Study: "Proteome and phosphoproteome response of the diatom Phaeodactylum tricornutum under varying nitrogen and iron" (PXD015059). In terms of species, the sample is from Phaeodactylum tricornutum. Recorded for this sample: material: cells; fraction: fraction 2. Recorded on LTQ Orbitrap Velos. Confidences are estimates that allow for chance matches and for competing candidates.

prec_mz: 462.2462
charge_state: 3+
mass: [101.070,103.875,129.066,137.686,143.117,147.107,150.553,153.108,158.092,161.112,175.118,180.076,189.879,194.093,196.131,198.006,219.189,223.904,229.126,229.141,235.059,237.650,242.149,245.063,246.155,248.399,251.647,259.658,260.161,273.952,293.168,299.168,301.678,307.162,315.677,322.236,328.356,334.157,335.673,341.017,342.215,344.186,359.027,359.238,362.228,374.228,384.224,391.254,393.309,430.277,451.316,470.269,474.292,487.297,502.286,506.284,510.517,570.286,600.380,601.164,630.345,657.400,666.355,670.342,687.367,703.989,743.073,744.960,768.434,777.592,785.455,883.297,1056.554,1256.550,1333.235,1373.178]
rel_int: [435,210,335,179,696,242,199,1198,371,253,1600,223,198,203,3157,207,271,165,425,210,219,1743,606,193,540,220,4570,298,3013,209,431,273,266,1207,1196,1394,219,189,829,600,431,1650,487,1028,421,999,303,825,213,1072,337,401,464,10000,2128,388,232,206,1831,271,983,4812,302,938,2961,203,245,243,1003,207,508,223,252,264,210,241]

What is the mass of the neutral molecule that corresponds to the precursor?
Taking the proton mass 1.00728 off the m/z and then multiplying by 3 gives 1383.717 Da.

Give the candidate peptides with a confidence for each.
(+304.21)-S(+79.97)QQGLGALAR
Probability correct: 99%

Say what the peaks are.
imm Q: 101.070
int GA: 129.066
y1-NH3: 158.092
y1: 175.118
y2-NH3: 229.126
int LGA: 242.149
y2: 246.155
int QGL: 299.168
y3-NH3: 342.215
y3: 359.238
y4: 430.277
y5-NH3: 470.269
y5: 487.297
b2-H3PO4: 502.286
y6: 600.380
b3-H3PO4: 630.345
y7: 657.400
b4-H3PO4: 687.367
y8-NH3: 768.434
y8: 785.455

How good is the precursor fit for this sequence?
Using the theoretical m/z of 462.2466, one obtains an error of -0.8 ppm.

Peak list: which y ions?
y1, y2, y3, y4, y5, y6, y7 and y8.

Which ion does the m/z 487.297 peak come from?
You are looking at y5 at m/z 487.297, which corresponds to the last 5 residues (GALAR), charge 1+.